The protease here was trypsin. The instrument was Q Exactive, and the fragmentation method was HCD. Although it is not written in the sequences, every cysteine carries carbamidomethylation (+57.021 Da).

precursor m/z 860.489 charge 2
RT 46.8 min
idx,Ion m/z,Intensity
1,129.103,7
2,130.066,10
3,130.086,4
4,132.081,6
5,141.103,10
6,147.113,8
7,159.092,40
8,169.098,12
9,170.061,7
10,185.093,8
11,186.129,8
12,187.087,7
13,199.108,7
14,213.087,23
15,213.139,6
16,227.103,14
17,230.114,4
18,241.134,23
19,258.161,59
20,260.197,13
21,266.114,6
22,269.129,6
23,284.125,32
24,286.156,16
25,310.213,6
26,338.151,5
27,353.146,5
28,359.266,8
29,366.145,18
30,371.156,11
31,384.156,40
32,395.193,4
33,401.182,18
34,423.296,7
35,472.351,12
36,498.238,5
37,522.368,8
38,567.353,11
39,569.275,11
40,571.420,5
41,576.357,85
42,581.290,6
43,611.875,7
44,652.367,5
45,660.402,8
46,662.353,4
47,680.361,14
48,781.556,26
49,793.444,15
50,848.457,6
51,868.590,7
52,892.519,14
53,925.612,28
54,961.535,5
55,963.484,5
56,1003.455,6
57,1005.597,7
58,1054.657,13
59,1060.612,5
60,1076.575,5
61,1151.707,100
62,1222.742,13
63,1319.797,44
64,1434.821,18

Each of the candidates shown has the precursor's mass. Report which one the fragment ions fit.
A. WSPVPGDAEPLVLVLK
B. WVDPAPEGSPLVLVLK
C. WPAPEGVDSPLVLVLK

The peptide is WVDPAPEGSPLVLVLK (B).

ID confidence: secure
Peak identities:
y1-H2O 129.103
y1-NH3 130.086
PA-CO internal 141.103
y1 147.113
W immonium 159.092
PA internal 169.098
SP internal 185.093
PE-CO internal 199.108
DP internal 213.087
PE internal 227.103
a2 258.161
y2 260.197
DPA internal 284.125
b2 286.156
PLV internal 310.213
y3 359.266
PEGS internal 371.156
PAPE internal 395.193
b3 401.182
PLVL internal 423.296
y4 472.351
b4 498.238
PLVLV internal 522.368
y11-H2O(2+) 567.353
b5 569.275
y5 571.420
y11(2+) 576.357
PEGSPL internal 581.290
y12(2+) 611.875
y13(2+) 660.402
y7 781.556
y8 868.590
y9 925.612
y10 1054.657
y11 1151.707
y12 1222.742
y13 1319.797
y14 1434.821